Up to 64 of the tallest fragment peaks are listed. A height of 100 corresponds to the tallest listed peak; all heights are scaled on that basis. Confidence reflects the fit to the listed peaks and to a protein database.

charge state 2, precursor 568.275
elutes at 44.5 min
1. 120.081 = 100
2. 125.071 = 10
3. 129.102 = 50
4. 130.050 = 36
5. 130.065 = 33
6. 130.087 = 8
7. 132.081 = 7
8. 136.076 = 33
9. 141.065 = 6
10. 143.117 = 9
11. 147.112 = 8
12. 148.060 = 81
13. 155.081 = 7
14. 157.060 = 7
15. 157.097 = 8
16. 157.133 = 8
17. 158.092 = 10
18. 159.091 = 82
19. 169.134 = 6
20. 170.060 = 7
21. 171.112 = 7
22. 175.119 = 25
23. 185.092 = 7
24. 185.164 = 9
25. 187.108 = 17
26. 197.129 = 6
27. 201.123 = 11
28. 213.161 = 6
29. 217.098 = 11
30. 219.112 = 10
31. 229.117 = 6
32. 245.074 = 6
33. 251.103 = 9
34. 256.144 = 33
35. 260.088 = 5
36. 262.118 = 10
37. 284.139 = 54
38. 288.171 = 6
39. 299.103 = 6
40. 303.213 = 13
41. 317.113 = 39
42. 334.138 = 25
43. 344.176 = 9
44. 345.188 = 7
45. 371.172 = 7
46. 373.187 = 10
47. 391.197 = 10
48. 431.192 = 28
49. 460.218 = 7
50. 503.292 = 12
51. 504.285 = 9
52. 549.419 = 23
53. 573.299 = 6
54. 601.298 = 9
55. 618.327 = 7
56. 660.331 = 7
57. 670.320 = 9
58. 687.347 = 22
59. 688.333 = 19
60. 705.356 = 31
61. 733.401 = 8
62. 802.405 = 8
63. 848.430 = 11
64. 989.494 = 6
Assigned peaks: y1 +E at 148.060; y2 +W at 334.138; y3 +P at 431.192; b3 +KFD at 391.197; b4 +L at 504.285; b5 +N at 618.327; b6 +S at 705.356; b7 +P at 802.405; y1-H2O at 130.050; b3-H2O at 373.187; b5-NH3 at 601.298; b6-H2O at 687.347; b6-NH3 at 688.333; b6-H2O^2+ at 344.176; internal-SP-CO at 157.097; internal-SP at 185.092; internal-DL-CO at 201.123; internal-DL at 229.117; internal-PW-CO at 256.144; internal-PW at 284.139; internal-SPW at 371.172; F immonium at 120.081; W immonium at 159.091
Proposed sequence: KFDLNSPWE 0.99
Molecular formula: C53H74N12O16
Calculated monoisotopic mass: 1134.5346 Da
Share of listed intensity explained: 55%
From protein: NADH dehydrogenase [ubiquinone] iron-sulfur protein 3, mitochondrial (Ndufs3, Q9DCT2)
Protein positions: 231-239
Precursor neutral mass: 1134.535 Da
Peptide ends: one end was not made by the enzyme

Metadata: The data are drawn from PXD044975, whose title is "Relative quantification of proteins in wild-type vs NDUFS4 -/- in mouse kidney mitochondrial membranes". The sample was sourced from Mus musculus. The sample: material: kidney mitochondrial membranes; genotype: wild type; health: healthy; time: age 4-5 weeks. Protein digestion was performed with trypsin. The instrument in this experiment was Q Exactive HF; ions were fragmented by HCD.